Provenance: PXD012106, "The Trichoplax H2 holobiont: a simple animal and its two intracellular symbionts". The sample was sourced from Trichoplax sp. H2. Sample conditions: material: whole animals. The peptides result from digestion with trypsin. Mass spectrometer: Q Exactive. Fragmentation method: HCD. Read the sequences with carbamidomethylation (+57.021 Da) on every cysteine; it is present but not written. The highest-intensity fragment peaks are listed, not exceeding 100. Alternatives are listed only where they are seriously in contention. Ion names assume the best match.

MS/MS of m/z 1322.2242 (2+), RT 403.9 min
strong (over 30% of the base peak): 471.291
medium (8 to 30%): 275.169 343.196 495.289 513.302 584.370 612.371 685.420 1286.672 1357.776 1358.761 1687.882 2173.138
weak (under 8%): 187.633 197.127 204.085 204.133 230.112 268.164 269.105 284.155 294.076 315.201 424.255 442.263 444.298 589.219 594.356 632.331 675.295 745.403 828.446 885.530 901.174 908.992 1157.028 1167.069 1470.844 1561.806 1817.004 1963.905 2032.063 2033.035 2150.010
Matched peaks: 204.133 y2 +GK; 275.169 y3 +A; 471.291 y5 +PV; 584.370 y6 +L; 685.420 y7 +T; 885.530 y9 +SI; 1357.776 y13; 1470.844 y14 +L; 1687.882 y16 +GC; 2032.063 y19 +TDK; 230.112 b3 +TAG; 343.196 b4 +I; 442.263 b5 +V; 513.302 b6 +A; 612.371 b7 +V; 828.446 b9 +TD; 1286.672 b13; 2173.138 b21; 424.255 b5-H2O; 495.289 b6-H2O; 594.356 b7-H2O; 315.201 a4; 197.127 internal-PV; 268.164 internal-PVA
Interpretation: TAGIVAVTDKGCLPVFESITLPVAGK, 0.99
Elemental formula: C119H199N29O36S
Theoretical neutral mass: 2642.4353 Da
Mass error: -0.6 ppm
Explained intensity: 76%
Bonds covered: 15 of 25
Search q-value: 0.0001
Stretches of unproven order: T1-G3, T8-D9, G11-C12, P14-E17, S18-I19, P22-V23, G25-K26